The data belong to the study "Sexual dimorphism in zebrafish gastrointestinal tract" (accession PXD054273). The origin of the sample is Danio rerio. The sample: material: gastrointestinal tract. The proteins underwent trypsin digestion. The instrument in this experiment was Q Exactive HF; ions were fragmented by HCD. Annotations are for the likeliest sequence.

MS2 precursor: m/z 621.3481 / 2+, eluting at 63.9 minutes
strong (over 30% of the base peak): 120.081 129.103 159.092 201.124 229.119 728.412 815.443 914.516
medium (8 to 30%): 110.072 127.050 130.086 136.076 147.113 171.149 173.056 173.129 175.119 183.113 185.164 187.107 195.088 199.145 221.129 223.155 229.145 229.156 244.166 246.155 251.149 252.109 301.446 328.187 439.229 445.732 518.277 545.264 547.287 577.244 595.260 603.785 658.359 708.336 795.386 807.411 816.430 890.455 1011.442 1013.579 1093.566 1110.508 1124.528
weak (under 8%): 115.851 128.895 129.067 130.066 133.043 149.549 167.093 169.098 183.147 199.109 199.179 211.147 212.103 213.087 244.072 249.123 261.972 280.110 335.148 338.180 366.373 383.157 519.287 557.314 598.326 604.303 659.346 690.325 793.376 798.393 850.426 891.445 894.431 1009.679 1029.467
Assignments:
147.11  y1 +K
518.28  y4 +NAW
728.41  y6 +PL
815.44  y7 +S
914.52  y8 +V
1013.58  y9 +V
229.12  b2 +VE
328.19  b3 +V
129.10  y1-H2O
130.09  y1-NH3
201.12  a2
159.09  immonium W
Candidates: {"VEVVSPLNAWK": "almost certain, 99%"}
Modified residues: none
Molecular formula: C58H92N14O16
Theoretical neutral mass: 1240.6816 Da
Precursor error: +0.1 ppm
Share of listed intensity explained: 38%
Bonds covered: 6 of 10
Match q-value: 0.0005
Source protein: Phosphatidylinositol glycan anchor biosynthesis class U protein precursor (pigu, D5MQ15)
Location: 32-42
Residues the ladder does not order: V1-E2, P6-L7, N8-W10